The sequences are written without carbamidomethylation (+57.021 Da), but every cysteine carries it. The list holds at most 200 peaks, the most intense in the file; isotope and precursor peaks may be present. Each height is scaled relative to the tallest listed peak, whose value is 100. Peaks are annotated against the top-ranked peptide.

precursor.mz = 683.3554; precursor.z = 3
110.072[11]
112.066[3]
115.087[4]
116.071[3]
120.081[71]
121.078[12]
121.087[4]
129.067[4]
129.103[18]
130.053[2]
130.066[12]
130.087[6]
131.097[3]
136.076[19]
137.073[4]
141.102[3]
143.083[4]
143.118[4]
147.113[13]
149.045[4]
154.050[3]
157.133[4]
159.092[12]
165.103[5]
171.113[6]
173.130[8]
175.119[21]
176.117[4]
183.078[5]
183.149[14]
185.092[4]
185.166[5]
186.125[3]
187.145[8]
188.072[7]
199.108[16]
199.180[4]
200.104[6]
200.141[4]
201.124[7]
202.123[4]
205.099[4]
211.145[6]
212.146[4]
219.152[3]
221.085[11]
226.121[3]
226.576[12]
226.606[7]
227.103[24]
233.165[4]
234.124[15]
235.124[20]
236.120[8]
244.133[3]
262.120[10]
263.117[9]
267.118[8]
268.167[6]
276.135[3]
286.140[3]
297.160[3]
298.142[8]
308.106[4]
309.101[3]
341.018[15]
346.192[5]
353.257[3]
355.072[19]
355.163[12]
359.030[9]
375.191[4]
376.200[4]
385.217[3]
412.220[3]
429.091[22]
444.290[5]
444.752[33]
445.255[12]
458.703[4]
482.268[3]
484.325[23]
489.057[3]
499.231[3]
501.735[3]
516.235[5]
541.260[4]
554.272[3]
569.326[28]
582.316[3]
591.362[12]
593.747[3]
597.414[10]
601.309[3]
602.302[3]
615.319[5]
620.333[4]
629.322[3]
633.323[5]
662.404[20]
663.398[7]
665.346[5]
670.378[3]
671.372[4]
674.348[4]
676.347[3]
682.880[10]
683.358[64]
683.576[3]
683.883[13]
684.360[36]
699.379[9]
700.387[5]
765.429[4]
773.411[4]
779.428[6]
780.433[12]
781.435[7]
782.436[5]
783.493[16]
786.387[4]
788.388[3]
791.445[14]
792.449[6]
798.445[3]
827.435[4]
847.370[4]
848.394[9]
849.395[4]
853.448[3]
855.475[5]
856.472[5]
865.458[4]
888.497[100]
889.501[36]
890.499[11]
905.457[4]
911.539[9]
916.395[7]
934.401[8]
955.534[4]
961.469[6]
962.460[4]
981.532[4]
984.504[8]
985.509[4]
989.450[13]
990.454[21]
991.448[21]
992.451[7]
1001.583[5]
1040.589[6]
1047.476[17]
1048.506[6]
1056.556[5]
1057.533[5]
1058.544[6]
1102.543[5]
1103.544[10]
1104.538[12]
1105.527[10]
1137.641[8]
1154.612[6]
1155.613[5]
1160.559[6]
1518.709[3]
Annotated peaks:
y1: 175.12
y4: 444.29
y5: 591.36
y6: 662.40
y7: 791.45
y8: 888.50
y8^2: 444.75
y9: 1001.58
b2: 200.10
b4: 385.22
b8: 847.37
b9: 934.40
b10: 1047.48
b11: 1160.56
b12^2: 629.32
b2-NH3: 183.08
b9-H2O: 916.40
b9-H2O^2: 458.70
p^3: 683.36
int. PEA: 298.14
int. PEAFAV: 615.32
imm. F: 120.08
y8^2 13C: 445.26
y7 13C: 792.45
y8 13C: 889.50
y8 13C2: 890.50
Putative peptide: AQKGESMDSLLPEAFAVVR (confident, 99%)
Modified residues: none
Molecular formula: C89H146N24O29S
Share of listed intensity explained: 32%
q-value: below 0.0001
Measured neutral mass: 2047.044 Da

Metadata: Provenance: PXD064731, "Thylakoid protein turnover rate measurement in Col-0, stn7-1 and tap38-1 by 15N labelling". Biological source: Arabidopsis thaliana. The peptides come from proteins digested with trypsin. MS/MS on Orbitrap Exploris 240, fragmentation by HCD.